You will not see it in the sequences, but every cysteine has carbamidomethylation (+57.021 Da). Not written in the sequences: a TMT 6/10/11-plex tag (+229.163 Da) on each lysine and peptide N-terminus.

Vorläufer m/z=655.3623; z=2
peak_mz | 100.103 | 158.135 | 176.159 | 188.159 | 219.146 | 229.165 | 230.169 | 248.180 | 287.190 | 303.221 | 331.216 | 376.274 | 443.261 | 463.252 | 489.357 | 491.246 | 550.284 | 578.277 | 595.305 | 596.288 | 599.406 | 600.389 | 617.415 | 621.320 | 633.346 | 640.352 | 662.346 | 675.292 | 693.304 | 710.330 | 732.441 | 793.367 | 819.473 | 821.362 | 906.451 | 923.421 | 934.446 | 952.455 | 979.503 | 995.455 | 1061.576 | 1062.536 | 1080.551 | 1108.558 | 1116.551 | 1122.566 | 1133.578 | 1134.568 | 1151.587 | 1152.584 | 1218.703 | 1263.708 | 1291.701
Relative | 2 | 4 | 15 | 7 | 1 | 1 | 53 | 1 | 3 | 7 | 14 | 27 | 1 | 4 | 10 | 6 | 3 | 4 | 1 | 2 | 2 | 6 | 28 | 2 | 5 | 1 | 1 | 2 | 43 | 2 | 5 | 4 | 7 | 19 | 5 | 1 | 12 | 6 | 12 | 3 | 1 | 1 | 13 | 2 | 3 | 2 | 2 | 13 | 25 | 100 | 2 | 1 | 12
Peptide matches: {"TCSDQLK": 0.99}
Calculated mass: 1308.7113 Da; Error: -1.0 ppm; Share of listed intensity explained: 53%; Backbone bonds with an ion: 6 of 6; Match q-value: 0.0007; Organism: Nematostella vectensis; Neutral mass: 1308.710 Da
What each peak is: 230.17 = cleaved tag, 303.22 = a1, 331.22 = b1, 376.27 = y1, 463.25 = a2, 489.36 = y2, 491.25 = b2, 550.28 = a3, 578.28 = b3, 599.41 = y3-H2O, 600.39 = y3-NH3, 617.42 = y3, 675.29 = b4-H2O, 693.30 = b4, 732.44 = y4, 793.37 = a5, 819.47 = y5, 821.36 = b5, 906.45 = a6, 934.45 = b6, 979.50 = y6

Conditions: Sample organism: Nematostella vectensis. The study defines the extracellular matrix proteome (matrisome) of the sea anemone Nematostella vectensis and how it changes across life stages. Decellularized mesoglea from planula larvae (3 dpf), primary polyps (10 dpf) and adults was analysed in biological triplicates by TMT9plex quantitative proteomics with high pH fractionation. Conditions of this sample: material: decellularized mesoglea (extracellular matrix). The protease here was trypsin. Data were collected on Q Exactive.